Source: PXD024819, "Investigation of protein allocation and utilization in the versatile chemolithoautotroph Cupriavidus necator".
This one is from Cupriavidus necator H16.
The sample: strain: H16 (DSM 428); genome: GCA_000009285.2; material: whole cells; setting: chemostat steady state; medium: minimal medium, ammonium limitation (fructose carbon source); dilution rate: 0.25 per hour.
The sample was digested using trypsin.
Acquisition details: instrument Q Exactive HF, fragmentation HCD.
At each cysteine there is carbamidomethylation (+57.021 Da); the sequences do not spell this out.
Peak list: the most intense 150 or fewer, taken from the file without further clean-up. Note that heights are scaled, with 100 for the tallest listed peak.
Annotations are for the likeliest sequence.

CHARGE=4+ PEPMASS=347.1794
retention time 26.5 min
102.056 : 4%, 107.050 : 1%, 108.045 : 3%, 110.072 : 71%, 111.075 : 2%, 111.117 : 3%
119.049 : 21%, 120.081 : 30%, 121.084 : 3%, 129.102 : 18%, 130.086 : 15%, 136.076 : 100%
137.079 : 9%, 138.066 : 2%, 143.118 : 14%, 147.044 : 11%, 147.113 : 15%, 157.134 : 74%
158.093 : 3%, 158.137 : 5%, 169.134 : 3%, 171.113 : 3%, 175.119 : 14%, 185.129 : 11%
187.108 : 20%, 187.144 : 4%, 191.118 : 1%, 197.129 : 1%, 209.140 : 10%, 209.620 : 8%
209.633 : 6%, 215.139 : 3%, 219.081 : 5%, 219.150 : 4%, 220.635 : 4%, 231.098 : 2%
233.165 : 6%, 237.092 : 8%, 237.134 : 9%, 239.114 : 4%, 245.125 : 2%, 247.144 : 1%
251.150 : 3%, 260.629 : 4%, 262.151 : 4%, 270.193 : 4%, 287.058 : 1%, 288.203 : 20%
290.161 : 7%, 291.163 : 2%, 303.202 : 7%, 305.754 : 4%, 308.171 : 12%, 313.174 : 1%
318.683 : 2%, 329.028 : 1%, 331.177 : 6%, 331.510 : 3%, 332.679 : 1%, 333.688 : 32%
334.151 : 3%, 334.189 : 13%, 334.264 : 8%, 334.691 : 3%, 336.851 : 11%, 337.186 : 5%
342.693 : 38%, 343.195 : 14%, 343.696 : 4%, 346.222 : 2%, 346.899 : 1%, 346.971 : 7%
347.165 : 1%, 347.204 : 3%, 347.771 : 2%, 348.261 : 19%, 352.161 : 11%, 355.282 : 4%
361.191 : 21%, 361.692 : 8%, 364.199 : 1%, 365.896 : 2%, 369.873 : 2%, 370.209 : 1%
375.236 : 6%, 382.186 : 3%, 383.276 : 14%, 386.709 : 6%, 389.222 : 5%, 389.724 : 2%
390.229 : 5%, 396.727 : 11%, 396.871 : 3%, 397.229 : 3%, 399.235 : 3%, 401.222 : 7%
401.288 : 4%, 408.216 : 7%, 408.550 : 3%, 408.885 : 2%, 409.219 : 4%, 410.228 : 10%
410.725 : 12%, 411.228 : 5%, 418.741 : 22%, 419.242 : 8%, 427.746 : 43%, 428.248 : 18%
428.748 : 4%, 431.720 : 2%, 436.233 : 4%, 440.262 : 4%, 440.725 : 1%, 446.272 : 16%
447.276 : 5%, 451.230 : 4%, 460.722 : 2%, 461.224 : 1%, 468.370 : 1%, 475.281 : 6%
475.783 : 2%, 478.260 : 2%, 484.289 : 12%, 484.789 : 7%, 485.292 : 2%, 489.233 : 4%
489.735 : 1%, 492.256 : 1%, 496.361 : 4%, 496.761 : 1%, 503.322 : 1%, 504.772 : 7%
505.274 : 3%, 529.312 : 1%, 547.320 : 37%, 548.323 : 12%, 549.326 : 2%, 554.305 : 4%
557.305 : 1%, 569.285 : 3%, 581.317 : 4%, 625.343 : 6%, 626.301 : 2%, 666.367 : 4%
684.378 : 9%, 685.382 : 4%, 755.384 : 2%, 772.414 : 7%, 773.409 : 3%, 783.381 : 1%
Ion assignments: 110.072 [imm H], 111.075 [imm H M+1], 120.081 [imm F], 121.084 [imm F M+1], 129.102 [y1-H2O], 130.086 [y1-NH3], 136.076 [imm Y], 137.079 [imm Y M+1], 147.113 [y1], 220.635 [y4^2], 303.202 [y3], 313.174 [y6^2], 336.851 [y9^3], 337.186 [y9^3 M+1], 352.161 [DVH internal], 369.873 [y10^3], 370.209 [y10^3 M+1], 386.709 [y7^2], 408.216 [y11^3], 408.550 [y11^3 M+1], 408.885 [y11^3 M+2], 440.262 [y4], 451.230 [DVHV internal], 504.772 [y9^2], 505.274 [y9^2 M+1], 554.305 [y5], 625.343 [y6], 755.384 [y7-NH3], 772.414 [y7]
ID: YDVHVFANHGVK (99%)
Precursor mass error: -0.2 ppm
Intensity explained: 29%
Cleavages seen: 9 of 11
From protein: DNA polymerase I (polA, Q0K851)